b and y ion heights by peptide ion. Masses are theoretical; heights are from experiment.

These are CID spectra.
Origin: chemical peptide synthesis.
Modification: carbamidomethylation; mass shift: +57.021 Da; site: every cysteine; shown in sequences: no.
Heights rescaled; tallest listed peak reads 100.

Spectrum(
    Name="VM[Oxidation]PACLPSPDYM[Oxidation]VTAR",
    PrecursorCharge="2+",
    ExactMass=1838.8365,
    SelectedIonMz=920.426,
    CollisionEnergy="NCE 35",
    data=[
    (797.374, 100, "y14^2"),
    (1152.535, 64, "y10"),
    (688.316, 19, "b6"),
    (1265.620, 11, "y11"),
    (1593.740, 9, "y14"),
    (968.451, 7, "y8"),
    (1425.650, 6, "y12"),
    (575.232, 4, "b5"),
    (756.371, 3, "y6"),
    (871.398, 3, "y7"),
    (872.400, 3, "b8"),
    (1055.483, 3, "y9"),
    (1594.695, 3, "b14"),
    (415.201, 2, "b4"),
    (969.453, 2, "b9"),
    (1084.480, 1, "b10")
]
)

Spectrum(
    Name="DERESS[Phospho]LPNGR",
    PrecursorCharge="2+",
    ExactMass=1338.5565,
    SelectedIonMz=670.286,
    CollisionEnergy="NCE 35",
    data=[
    (612.772, 100, "y10^2"),
    (443.236, 43, "y4"),
    (556.320, 33, "y5"),
    (554.719, 26, "b9^2"),
    (548.251, 9, "y9^2"),
    (617.253, 9, "b5"),
    (530.221, 4, "b4"),
    (723.319, 3, "y6"),
    (810.351, 3, "y7"),
    (897.335, 3, "b7"),
    (232.140, 2, "y2"),
    (401.178, 2, "b3"),
    (583.230, 2, "b10^2"),
    (346.183, 1, "y3")
]
)

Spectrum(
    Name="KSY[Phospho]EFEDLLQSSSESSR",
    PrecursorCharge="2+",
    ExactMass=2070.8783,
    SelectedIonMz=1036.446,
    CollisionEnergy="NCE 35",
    data=[
    (1093.548, 100, "y10"),
    (980.464, 99, "y9"),
    (739.322, 93, "y7"),
    (867.380, 86, "y8"),
    (979.344, 82, "b7"),
    (1205.513, 51, "b9"),
    (1208.575, 43, "y11"),
    (1333.571, 43, "b10"),
    (1092.429, 31, "b8"),
    (652.290, 30, "y6"),
    (1484.686, 26, "y13"),
    (1337.618, 24, "y12"),
    (864.318, 19, "b6"),
    (565.258, 17, "y5"),
    (349.183, 10, "y3"),
    (735.275, 10, "b5"),
    (1420.603, 9, "b11"),
    (972.399, 8, "y16^2"),
    (1613.729, 8, "y14"),
    (588.207, 7, "b4"),
    (1723.710, 6, "b14"),
    (478.226, 5, "y4"),
    (1943.791, 5, "y16"),
    (547.278, 3, "y10^2"),
    (1507.635, 3, "b12"),
    (1856.759, 3, "y15"),
    (459.164, 2, "b3"),
    (490.736, 1, "y9^2"),
    (742.847, 1, "y13^2"),
    (862.359, 1, "b14^2"),
    (905.875, 1, "b15^2"),
    (928.883, 1, "y15^2"),
    (949.391, 1, "b16^2"),
    (1594.667, 1, "b13"),
    (1810.742, 1, "b15"),
    (1897.774, 1, "b16")
]
)

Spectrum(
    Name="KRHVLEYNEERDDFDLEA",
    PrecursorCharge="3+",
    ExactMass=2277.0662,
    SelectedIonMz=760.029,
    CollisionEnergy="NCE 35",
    data=[
    (1030.495, 100, "b16^2"),
    (973.953, 57, "b15^2"),
    (649.828, 36, "b10^2"),
    (916.440, 14, "b14^2"),
    (842.906, 10, "b13^2"),
    (727.879, 7, "b11^2"),
    (1095.016, 7, "b17^2"),
    (785.392, 5, "b12^2"),
    (585.307, 2, "b9^2"),
    (594.277, 2, "y5"),
    (1075.493, 2, "y17^2")
]
)

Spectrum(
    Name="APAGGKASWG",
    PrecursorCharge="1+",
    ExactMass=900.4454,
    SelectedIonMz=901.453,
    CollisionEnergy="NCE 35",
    data=[
    (826.421, 100, "b9"),
    (640.341, 31, "b8"),
    (662.326, 23, "y7"),
    (482.272, 22, "b6"),
    (553.309, 18, "b7"),
    (733.363, 11, "y8"),
    (830.416, 7, "y9"),
    (605.304, 6, "y6"),
    (548.283, 3, "y5"),
    (354.177, 2, "b5"),
    (297.156, 1, "b4")
]
)

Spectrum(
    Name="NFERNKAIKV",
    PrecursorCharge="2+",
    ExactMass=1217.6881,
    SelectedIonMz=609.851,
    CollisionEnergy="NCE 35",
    data=[
    (551.312, 100, "b9^2"),
    (973.521, 46, "b8"),
    (487.264, 16, "b8^2"),
    (860.437, 12, "b7"),
    (246.181, 10, "y2"),
    (789.400, 10, "b6"),
    (957.584, 8, "y8"),
    (430.302, 7, "y4"),
    (479.296, 4, "y8^2"),
    (552.830, 4, "y9^2"),
    (359.265, 3, "y3"),
    (391.161, 3, "b3"),
    (547.262, 3, "b4"),
    (828.541, 3, "y7"),
    (262.119, 2, "b2"),
    (414.774, 2, "y7^2"),
    (558.397, 2, "y5"),
    (661.305, 2, "b5"),
    (395.204, 1, "b6^2")
]
)

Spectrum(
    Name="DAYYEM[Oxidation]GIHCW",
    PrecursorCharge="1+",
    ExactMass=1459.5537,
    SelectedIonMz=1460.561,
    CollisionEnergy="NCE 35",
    data=[
    (1256.471, 100, "b10"),
    (1096.440, 83, "b9"),
    (1345.534, 57, "y10"),
    (502.187, 44, "y3"),
    (1274.497, 30, "y9"),
    (672.292, 20, "y5"),
    (819.328, 20, "y6"),
    (959.382, 17, "b8"),
    (1111.434, 17, "y8"),
    (948.370, 13, "y7"),
    (846.297, 9, "b7"),
    (615.271, 6, "y4"),
    (642.241, 2, "b5"),
    (789.276, 2, "b6")
]
)

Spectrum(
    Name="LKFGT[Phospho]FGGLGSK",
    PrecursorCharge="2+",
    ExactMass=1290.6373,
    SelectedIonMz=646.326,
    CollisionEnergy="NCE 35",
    data=[
    (1050.466, 100, "y10"),
    (665.362, 69, "y7"),
    (518.293, 54, "y6"),
    (529.757, 54, "b10^2"),
    (242.186, 42, "b2"),
    (589.784, 29, "y11^2"),
    (903.397, 27, "y9"),
    (389.255, 21, "b3"),
    (627.290, 12, "b5"),
    (774.359, 12, "b6"),
    (291.166, 11, "y3"),
    (461.272, 11, "y5"),
    (1001.486, 10, "b9"),
    (446.276, 8, "b4"),
    (525.736, 8, "y10^2"),
    (444.704, 7, "b8^2"),
    (846.376, 6, "y8"),
    (234.145, 5, "y2"),
    (1145.539, 5, "b11"),
    (404.250, 4, "y4"),
    (573.273, 4, "b11^2"),
    (333.184, 3, "y7^2"),
    (416.194, 3, "b7^2"),
    (501.246, 3, "b9^2"),
    (831.380, 3, "b7"),
    (1058.507, 3, "b10"),
    (888.402, 2, "b8"),
    (452.202, 1, "y9^2")
]
)

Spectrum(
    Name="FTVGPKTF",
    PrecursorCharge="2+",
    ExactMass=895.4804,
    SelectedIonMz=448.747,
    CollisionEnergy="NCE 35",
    data=[
    (648.372, 100, "y6"),
    (549.303, 56, "y5"),
    (249.123, 42, "b2"),
    (492.282, 22, "y4"),
    (731.409, 15, "b7"),
    (405.213, 10, "b4"),
    (166.086, 8, "y1"),
    (324.689, 7, "y6^2"),
    (749.419, 7, "y7"),
    (630.361, 6, "b6"),
    (267.134, 4, "y2"),
    (348.192, 3, "b3"),
    (375.213, 3, "y7^2"),
    (366.208, 2, "b7^2"),
    (246.644, 1, "y4^2"),
    (395.229, 1, "y3")
]
)

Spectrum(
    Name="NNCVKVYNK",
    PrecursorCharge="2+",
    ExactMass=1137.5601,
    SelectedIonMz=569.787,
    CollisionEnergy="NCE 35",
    data=[
    (424.219, 100, "y3"),
    (512.766, 100, "y8^2"),
    (523.287, 84, "y4"),
    (651.382, 84, "y5"),
    (910.482, 74, "y7"),
    (715.356, 63, "b6"),
    (750.451, 63, "y6"),
    (389.124, 58, "b3"),
    (878.419, 53, "b7"),
    (992.462, 37, "b8"),
    (229.093, 32, "b2"),
    (455.744, 32, "y7^2"),
    (488.192, 32, "b4"),
    (261.156, 26, "y2"),
    (262.147, 11, "y4^2"),
    (439.713, 11, "b7^2"),
    (496.735, 11, "b8^2"),
    (616.287, 5, "b5")
]
)

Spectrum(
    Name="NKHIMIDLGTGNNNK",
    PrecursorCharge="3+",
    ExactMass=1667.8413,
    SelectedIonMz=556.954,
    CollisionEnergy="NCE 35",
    data=[
    (483.265, 100, "b8^2"),
    (704.332, 87, "y7"),
    (426.723, 46, "b7^2"),
    (546.263, 39, "y5"),
    (511.776, 31, "b9^2"),
    (647.311, 27, "y6"),
    (369.210, 25, "b6^2"),
    (852.440, 17, "b7"),
    (817.416, 14, "y8"),
    (737.413, 12, "b6"),
    (932.443, 12, "y9"),
    (624.329, 11, "b5"),
    (493.288, 10, "b4"),
    (761.875, 10, "b14^2"),
    (489.242, 9, "y4"),
    (409.212, 8, "y8^2"),
    (713.859, 7, "y13^2"),
    (312.668, 6, "b5^2"),
    (523.267, 6, "y10^2"),
    (590.811, 6, "b11^2"),
    (324.159, 5, "y6^2"),
    (466.725, 5, "y9^2"),
    (965.524, 5, "b8"),
    (243.145, 3, "b2"),
    (352.670, 3, "y7^2"),
    (588.788, 3, "y11^2"),
    (1022.545, 3, "b9"),
    (1045.527, 3, "y10"),
    (375.199, 2, "y3"),
    (380.204, 2, "b3"),
    (245.124, 1, "y4^2"),
    (645.330, 1, "y12^2")
]
)